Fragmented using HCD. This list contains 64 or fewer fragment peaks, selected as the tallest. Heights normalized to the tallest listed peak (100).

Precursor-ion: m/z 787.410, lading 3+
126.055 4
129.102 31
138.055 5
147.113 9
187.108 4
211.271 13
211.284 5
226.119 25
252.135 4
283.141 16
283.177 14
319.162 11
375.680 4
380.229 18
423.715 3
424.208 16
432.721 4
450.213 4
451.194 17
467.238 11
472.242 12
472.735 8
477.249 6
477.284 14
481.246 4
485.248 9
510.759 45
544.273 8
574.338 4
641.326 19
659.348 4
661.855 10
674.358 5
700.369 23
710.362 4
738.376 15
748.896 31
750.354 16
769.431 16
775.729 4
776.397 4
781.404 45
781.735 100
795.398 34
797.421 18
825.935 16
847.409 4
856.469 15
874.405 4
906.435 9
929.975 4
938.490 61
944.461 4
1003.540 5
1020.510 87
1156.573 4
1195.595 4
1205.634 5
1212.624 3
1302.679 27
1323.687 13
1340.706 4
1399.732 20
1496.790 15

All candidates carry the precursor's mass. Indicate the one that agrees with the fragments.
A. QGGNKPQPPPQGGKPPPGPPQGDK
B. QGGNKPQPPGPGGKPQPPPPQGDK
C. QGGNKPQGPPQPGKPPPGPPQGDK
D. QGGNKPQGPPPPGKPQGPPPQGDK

Option D.

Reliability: 99%
Assigned peaks: 129.10 (y_1-H2O), 147.11 (y_1), 226.12 (internal PQ), 252.14 (internal GPP), 283.14 (b_6-NH3^2), 283.18 (internal PGK), 319.16 (y_3), 375.68 (b_8-NH3^2), 380.23 (internal PPGK), 423.72 (b_9-H2O^2), 424.21 (b_9-NH3^2), 432.72 (b_9^2), 467.24 (b_5-H2O), 472.24 (b_10-H2O^2), 472.74 (b_10-NH3^2), 477.25 (internal PQGPP), 477.28 (internal PPPGK), 481.25 (b_10^2), 485.25 (b_5), 510.76 (y_10^2), 544.27 (y_5), 574.34 (internal PPPPGK), 641.33 (y_6), 661.86 (b_14-H2O^2), 700.37 (y_14^2), 710.36 (b_7), 738.38 (y_7), 748.90 (y_15^2), 750.35 (b_8-NH3), 781.40 (parent-H2O^3), 781.74 (parent-NH3^3), 795.40 (y_8), 797.42 (y_16^2), 825.94 (y_17^2), 847.41 (b_9-NH3), 906.44 (y_9-NH3), 929.98 (y_19-NH3^2), 938.49 (y_19^2), 944.46 (b_10-NH3), 1020.51 (y_10), 1195.60 (b_13-NH3), 1205.63 (y_12), 1212.62 (b_13), 1302.68 (y_13), 1323.69 (b_14-NH3), 1340.71 (b_14), 1399.73 (y_14), 1496.79 (y_15)